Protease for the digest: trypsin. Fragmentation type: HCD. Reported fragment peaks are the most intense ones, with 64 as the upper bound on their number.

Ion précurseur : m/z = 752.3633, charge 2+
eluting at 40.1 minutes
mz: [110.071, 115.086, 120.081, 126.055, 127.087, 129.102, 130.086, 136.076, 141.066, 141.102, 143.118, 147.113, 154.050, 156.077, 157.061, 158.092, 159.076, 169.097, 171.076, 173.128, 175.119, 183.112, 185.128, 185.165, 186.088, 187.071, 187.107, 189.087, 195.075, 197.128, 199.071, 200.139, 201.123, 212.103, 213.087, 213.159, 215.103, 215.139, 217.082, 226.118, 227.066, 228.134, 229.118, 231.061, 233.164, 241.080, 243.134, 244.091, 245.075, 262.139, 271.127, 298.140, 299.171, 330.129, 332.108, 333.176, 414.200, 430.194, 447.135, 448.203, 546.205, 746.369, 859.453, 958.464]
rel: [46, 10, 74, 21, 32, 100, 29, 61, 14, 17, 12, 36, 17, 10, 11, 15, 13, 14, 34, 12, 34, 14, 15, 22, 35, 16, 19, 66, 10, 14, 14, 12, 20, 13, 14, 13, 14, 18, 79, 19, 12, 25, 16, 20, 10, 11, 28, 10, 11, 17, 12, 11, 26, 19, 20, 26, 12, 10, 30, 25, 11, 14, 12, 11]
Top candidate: SEDDVVIANLDADK
Estimated confidence: secure
Monoisotopic mass: 1502.7100 Da
Precursor error: +1.3 ppm
Matched intensity: 38%
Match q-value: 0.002
Stretches of unproven order: S1-E2, A8-L10
Assigned peaks: {"y1-H2O": 129.102, "b2": 217.082, "a2": 189.087, "y1": 147.113, "b4": 447.135, "y1-NH3": 130.086, "y3": 333.176, "int. IAN": 299.171, "y4": 448.203, "b3": 332.108, "int. DDV": 330.129, "y2": 262.139, "b2-H2O": 199.071, "y7": 746.369, "int. ANLD": 414.200, "y8": 859.453, "b5": 546.205, "y4-H2O": 430.194}